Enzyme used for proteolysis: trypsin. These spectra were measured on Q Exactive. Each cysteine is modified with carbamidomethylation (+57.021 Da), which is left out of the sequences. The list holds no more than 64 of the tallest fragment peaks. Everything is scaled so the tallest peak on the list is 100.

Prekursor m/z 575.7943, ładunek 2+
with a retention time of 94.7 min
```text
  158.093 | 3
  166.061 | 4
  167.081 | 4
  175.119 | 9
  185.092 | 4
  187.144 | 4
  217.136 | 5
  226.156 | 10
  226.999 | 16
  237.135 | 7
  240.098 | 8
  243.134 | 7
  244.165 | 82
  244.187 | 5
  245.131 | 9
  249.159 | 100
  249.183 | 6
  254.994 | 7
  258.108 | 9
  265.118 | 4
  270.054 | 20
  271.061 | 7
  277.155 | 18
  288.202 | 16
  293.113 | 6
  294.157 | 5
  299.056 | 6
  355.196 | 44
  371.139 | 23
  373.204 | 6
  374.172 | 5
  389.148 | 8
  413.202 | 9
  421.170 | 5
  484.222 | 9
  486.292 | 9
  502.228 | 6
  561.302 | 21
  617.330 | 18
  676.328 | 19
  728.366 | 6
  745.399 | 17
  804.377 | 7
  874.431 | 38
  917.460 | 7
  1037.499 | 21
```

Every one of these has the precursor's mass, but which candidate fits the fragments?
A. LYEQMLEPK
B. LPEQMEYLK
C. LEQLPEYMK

Candidate A.

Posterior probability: 0.99
Assignments: 217.136 int. ML-CO; 226.156 y2-H2O; 240.098 int. EQ-H2O; 243.134 int. LE; 244.165 y2; 245.131 int. ML; 249.159 a2; 258.108 int. EQ; 265.118 int. YE-CO; 277.155 b2; 293.113 int. YE; 355.196 y3-H2O; 371.139 int. EQM-H2O; 373.204 y3; 374.172 int. MLE; 389.148 int. EQM; 421.170 int. YEQ; 486.292 y4; 502.228 int. EQML; 617.330 y5; 728.366 y6-NH3; 745.399 y6; 874.431 y7; 1037.499 y8